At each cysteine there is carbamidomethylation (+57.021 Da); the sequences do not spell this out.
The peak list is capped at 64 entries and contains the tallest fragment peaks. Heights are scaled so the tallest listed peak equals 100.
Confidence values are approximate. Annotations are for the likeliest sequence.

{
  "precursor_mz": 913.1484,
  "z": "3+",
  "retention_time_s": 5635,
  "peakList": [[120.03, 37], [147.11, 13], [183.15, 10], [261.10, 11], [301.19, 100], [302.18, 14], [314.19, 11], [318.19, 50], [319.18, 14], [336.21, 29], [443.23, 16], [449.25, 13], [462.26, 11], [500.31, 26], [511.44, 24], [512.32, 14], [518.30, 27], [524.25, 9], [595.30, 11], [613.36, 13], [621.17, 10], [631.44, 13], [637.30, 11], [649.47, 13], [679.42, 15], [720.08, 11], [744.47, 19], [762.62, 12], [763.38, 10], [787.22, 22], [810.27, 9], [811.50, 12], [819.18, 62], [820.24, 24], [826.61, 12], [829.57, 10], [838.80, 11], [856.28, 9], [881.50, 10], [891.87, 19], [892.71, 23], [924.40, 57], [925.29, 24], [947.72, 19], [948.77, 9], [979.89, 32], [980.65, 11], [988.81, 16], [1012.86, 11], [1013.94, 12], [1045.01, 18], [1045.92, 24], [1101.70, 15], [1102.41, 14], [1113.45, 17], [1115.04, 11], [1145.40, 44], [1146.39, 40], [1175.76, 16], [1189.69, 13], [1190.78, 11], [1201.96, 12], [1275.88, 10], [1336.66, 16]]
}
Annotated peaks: {"immonium F": 120.03, "y1": 147.11, "y3": 301.19, "b3-H2O": 318.19, "b3": 336.21, "b4": 449.25, "y5": 511.44, "b5-H2O": 518.30, "b6-H2O": 631.44, "b6": 649.47, "y7": 679.42, "b7-H2O": 744.47, "b7": 762.62, "y15++": 819.18, "y8": 826.61, "y17++": 924.40, "b17-H2O++": 947.72, "y18++ or b9": 988.81, "y19++": 1045.01, "b10 or y20++": 1101.70, "y21++": 1145.40, "y11": 1175.76, "y22++": 1201.96}
Match: STFLSLLEPLPHQVYADM(+15.99)PAPIPGK
Reliability: very high, 99%
Monoisotopic mass: 2736.4197 Da
Explained intensity: 51%
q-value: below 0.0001
Organism: Toxoplasma gondii
Observed mass: 2736.423 Da
Order not shown by the fragments: S1-F3, S5-L6, P9-L10, P11-V14, Y15-D17, P19-A20, P21-I22, P23-G24

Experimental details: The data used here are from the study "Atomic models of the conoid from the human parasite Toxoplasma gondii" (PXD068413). Sample organism: Toxoplasma gondii. The proteins were cleaved with trypsin. The measurements were made on Orbitrap Eclipse. Expect fragment mass errors of up to 0.5 m/z.